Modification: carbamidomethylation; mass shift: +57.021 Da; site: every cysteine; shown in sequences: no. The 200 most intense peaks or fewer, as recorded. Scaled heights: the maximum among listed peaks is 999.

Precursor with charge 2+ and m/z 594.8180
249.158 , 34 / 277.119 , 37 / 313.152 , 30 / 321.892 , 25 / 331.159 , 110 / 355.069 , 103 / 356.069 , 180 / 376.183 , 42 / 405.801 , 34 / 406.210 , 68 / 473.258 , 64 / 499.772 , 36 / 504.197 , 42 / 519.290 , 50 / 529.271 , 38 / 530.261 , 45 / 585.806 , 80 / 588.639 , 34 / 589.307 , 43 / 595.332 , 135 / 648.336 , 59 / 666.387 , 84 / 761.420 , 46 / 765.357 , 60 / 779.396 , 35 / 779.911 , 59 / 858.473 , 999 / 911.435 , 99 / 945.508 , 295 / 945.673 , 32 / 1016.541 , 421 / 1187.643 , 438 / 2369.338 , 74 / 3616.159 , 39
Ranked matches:
1. TAASPLEICVK	very high, 99%
Molecular formula: C51H89N13O17S | Monoisotopic mass: 1187.6220 Da | Intensity explained: 57% | Backbone bonds with an ion: 7 of 10 | Peptide ends: one end was not made by the enzyme | Stretches of unproven order: T1-A2, C9-K11
Peak labels:
m/z 313.152: b4-H2O+
m/z 331.159: b4+
m/z 406.210: y3+
m/z 473.258: y8++
m/z 499.772: y9-H2O++
m/z 519.290: y4+
m/z 585.806: p-H2O++
m/z 648.336: y5+
m/z 761.420: y6+
m/z 858.473: y7+
m/z 945.508: y8+
m/z 1016.541: y9+

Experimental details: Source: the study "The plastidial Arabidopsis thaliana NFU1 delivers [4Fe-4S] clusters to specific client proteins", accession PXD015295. organism=Arabidopsis thaliana. Sample conditions: material: seedlings; time: 14 days; extract: anti-GFP co-immunoprecipitate. The proteins had been digested by trypsin. Instrument = Q Exactive. These are deconvoluted peaks, so an ion of higher charge, the precursor included, can appear at its 1+ m/z.